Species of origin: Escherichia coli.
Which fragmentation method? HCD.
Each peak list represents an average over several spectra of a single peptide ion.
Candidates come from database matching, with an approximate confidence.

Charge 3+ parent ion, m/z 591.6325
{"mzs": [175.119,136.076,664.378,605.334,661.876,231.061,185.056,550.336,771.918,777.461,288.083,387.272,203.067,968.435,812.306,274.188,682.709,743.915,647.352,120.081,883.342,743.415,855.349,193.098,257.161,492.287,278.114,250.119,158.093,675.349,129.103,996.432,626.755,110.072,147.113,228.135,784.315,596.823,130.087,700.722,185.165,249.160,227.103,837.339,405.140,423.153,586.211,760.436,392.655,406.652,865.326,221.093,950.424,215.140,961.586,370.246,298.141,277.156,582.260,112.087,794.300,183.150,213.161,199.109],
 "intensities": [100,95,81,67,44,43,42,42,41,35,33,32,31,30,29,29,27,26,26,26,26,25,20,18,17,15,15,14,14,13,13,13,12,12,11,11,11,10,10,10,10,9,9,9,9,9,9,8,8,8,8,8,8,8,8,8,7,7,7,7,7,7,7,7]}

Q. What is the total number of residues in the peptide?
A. 15 residues long.

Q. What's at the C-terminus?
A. Arginine, symbol R.

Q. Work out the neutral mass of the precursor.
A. M = (m/z − 1.00728) × 3 = 1771.876 Da.

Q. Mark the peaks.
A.
| m/z | ion |
|---|---|
| 175.12 | y1 |
| 274.19 | y2 |
| 387.27 | y3 |
| 550.34 | y4 |
| 664.38 | y5 |
| 777.46 | y6 |
| 961.59 | y8 |
| 605.33 | y10^2 |
| 661.88 | y11^2 |
| 743.42 | y12^2 |
| 771.92 | y13^2 |
| 231.06 | b2 |
| 288.08 | b3 |
| 812.31 | b7 |
| 883.34 | b8 |
| 996.43 | b9 |
| 158.09 | y1-NH3 |
| 257.16 | y2-NH3 |
| 370.25 | y3-NH3 |
| 647.35 | y5-NH3 |
| 760.44 | y6-NH3 |
| 596.82 | y10-NH3^2 |
| 794.30 | b7-H2O |
| 203.07 | a2 |
| 784.32 | a7 |
| 855.35 | a8 |
| 968.44 | a9 |
| 185.17 | int LV-CO |
| 193.10 | int GY-CO |
| 213.16 | int LV |
| 221.09 | int GY |
| 228.14 | int LN |
| 249.16 | int YL-CO |
| 250.12 | int NY-CO |
| 277.16 | int YL |
| 278.11 | int NY |
| 112.09 | immonium R-NH3 |
| 136.08 | immonium Y |
| 743.92 | y12^2 iso1 |

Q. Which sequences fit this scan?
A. DDGYLPEALLNYLVR plus a sodium ion in place of a proton (+21.982 Da), site not determined [0.99]